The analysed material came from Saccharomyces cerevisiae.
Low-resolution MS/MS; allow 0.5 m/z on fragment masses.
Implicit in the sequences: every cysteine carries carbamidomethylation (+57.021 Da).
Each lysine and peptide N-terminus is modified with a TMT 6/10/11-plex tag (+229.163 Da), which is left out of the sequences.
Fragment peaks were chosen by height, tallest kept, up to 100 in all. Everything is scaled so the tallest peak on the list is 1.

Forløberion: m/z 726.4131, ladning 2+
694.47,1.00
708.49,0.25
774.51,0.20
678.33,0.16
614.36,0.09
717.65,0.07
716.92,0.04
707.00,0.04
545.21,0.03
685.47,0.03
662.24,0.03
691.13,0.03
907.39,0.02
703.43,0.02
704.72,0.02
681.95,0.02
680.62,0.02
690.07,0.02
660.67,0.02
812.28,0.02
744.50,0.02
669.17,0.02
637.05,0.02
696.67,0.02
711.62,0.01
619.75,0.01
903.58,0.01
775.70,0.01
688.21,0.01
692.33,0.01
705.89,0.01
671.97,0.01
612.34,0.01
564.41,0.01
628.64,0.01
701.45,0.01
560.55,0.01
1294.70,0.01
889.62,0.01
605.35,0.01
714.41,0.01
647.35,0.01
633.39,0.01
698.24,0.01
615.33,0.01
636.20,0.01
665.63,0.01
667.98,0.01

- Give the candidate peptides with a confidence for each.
  1. SVM(ox)DPITSK (very high)

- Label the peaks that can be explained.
  y5 774.51
b4 678.33
b3-H2O 545.21
precursor-H2O^2 717.65
y5 M+1 775.70

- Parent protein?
  Exosome complex exonuclease DIS3 (DIS3, Q08162), residues 985 to 993.

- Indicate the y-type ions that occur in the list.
  y5.